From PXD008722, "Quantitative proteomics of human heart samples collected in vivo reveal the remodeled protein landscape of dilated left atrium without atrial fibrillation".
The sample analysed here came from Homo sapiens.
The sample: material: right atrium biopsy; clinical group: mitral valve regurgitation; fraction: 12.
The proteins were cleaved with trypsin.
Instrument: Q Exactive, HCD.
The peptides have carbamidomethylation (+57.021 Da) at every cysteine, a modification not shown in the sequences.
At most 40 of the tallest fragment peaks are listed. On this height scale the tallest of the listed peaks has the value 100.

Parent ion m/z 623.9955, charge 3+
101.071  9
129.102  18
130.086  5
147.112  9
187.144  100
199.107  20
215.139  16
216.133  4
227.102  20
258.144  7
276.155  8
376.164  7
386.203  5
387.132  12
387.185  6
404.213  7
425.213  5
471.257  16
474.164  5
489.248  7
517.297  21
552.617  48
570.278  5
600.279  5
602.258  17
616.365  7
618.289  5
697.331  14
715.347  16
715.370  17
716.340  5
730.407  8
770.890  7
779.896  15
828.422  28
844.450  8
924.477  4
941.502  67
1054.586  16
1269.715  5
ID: TLPECSKLPNNVLQEK
Confidence in the match: very strong, 99%
Chemical formula: C80H136N22O27S | Theoretical neutral mass: 1868.9666 Da | Precursor error: -1.0 ppm | Share of listed intensity explained: 94% | Cleavages seen: 13 of 15 | Protein: Afamin (AFM, P43652) | Protein positions: 82-97 | Precursor neutral mass: 1868.965 Da | Stretches of unproven order: T1-L2, S6-K7
Peak identities:
* 101.071 = immonium Q
* 129.102 = y1-H2O
* 130.086 = y1-NH3
* 147.112 = y1
* 187.144 = a2
* 199.107 = internal-PE-CO
* 215.139 = b2
* 216.133 = internal-SK
* 227.102 = internal-PE
* 258.144 = y2-H2O
* 276.155 = y2
* 376.164 = internal-CSK
* 386.203 = y3-H2O
* 387.132 = internal-PEC
* 387.185 = y3-NH3
* 404.213 = y3
* 425.213 = internal-PNNV
* 471.257 = y8++
* 474.164 = internal-PECS
* 489.248 = internal-CSKL
* 517.297 = y4
* 552.617 = y14+++
* 602.258 = internal-PECSK
* 616.365 = y5
* 715.347 = internal-PECSKL
* 715.370 = y12++
* 730.407 = y6
* 770.890 = y13-H2O++
* 779.896 = y13++
* 828.422 = y14++
* 844.450 = y7
* 924.477 = y8-NH3
* 941.502 = y8
* 1054.586 = y9
* 1269.715 = y11